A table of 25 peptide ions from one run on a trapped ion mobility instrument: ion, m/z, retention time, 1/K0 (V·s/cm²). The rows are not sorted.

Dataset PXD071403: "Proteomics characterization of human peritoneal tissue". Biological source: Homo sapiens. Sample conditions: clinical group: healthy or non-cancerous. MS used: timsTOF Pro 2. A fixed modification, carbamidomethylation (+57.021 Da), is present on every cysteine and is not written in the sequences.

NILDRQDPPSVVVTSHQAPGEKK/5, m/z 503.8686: 24.2 min, 1/K0 0.824
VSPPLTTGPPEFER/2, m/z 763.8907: 41.9 min, 1/K0 1.020
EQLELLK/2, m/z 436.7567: 38.6 min, 1/K0 0.806
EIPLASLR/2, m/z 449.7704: 40.0 min, 1/K0 0.821
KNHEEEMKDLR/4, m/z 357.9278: 5.4 min, 1/K0 0.719
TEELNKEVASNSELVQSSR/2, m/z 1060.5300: 28.5 min, 1/K0 1.191
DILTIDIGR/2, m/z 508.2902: 59.1 min, 1/K0 0.857
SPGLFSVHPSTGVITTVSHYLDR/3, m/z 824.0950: 68.5 min, 1/K0 1.021
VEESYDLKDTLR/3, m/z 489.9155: 30.9 min, 1/K0 0.804
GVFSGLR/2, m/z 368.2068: 31.6 min, 1/K0 0.738
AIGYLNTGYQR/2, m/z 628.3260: 31.7 min, 1/K0 0.924
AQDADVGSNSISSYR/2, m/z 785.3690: 22.1 min, 1/K0 1.009
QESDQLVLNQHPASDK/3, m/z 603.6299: 18.3 min, 1/K0 0.882
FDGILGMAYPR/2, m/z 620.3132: 63.8 min, 1/K0 0.961
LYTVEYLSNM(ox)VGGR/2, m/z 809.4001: 54.2 min, 1/K0 1.061
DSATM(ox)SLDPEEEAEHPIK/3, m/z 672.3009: 31.4 min, 1/K0 0.911
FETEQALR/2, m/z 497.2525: 18.7 min, 1/K0 0.831
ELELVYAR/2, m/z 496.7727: 39.7 min, 1/K0 0.855
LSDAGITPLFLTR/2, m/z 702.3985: 66.4 min, 1/K0 0.994
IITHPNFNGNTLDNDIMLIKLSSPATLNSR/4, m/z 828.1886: 69.2 min, 1/K0 1.016
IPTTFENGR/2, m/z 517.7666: 20.3 min, 1/K0 0.843
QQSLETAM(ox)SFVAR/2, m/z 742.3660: 35.8 min, 1/K0 0.998
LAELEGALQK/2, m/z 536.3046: 31.4 min, 1/K0 0.866
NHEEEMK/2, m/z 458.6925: 1.7 min, 1/K0 0.808
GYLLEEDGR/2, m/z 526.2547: 27.8 min, 1/K0 0.846